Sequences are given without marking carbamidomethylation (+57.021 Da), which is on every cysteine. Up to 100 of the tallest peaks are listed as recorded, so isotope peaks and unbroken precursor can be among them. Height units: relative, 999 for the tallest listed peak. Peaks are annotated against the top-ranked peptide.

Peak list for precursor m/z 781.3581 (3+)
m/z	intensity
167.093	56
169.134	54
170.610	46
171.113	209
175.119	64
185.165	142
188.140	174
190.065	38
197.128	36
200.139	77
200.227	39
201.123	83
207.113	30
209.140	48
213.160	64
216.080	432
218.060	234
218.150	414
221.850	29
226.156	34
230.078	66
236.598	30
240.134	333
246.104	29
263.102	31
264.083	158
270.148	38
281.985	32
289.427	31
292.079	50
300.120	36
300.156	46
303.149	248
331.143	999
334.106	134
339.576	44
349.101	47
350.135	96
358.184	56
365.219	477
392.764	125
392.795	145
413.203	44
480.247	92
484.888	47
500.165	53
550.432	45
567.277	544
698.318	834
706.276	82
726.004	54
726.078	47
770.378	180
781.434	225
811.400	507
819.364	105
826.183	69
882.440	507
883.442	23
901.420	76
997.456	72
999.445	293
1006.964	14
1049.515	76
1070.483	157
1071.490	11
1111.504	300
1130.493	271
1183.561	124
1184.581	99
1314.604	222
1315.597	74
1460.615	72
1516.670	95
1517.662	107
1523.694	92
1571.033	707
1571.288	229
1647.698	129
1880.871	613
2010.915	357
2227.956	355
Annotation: 218.15 -> y2, 365.22 -> y3, 480.25 -> y4, 567.28 -> y5, 698.32 -> y6, 811.40 -> y7, 882.44 -> y8, 997.46 -> y9, 1111.50 -> y10, 1523.69 -> y14, 1880.87 -> y18, 171.11 -> b2, 331.14 -> b3, 819.36 -> b8, 1460.62 -> b14, 200.14 -> y2-18, 201.12 -> y2-17, 303.15 -> a3, 169.13 -> PV-28 internal, 190.07 -> GC-28 internal, 197.13 -> PV internal, 218.06 -> GC internal, 230.08 -> DN internal, 263.10 -> DF internal, 264.08 -> CM-28 internal, 292.08 -> CM internal, 300.16 -> DAL internal, 334.11 -> MSD internal, 349.10 -> GCM internal, 350.14 -> SDF internal, 358.18 -> GSGR internal, 413.20 -> PVTD internal, 883.44 -> y8 iso1
Interpretation: LGCMGSGRPVTDNDALMSDFAK (99%)
PTMs: only the fixed ones | Chemical formula: C96H156N28O34S3 | Monoisotopic mass: 2341.0501 Da | Precursor mass error: +1.0 ppm | Matched intensity: 54% | Bond coverage: 13 of 21 | Stretches of unproven order: L1-G2, G5-R8, P9-D12, A21-K22

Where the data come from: Organism: Schistosoma mansoni. Conditions of this sample: material: esophageal fragment; time: adult, 45 days after mouse infection. Protease used: trypsin.